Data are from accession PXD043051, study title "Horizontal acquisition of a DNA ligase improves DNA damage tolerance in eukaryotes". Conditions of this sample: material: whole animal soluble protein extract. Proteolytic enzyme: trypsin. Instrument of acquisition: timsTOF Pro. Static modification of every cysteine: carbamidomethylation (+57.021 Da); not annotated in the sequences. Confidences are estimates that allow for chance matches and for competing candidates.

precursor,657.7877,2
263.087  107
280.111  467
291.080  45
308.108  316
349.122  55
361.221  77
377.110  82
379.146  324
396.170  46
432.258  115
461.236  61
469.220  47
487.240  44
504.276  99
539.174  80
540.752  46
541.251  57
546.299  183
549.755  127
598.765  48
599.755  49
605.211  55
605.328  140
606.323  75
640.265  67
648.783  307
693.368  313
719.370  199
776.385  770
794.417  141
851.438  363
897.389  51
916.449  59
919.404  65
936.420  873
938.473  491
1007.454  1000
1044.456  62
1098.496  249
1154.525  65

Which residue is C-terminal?
Arginine, i.e. R.

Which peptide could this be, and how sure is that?
#1 CFACGNTSEIR	very strong

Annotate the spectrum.
280.111 (a2); 308.108 (b2); 379.146 (b3); 504.276 (y4); 539.174 (b4); 605.328 (y5); 648.783 (parent-18(2+)); 719.370 (y6); 776.385 (y7); 919.404 (y8-17); 936.420 (y8); 1007.454 (y9); 1154.525 (y10)

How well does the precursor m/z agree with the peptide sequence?
Theory gives m/z 657.7819; the error is then +8.8 ppm.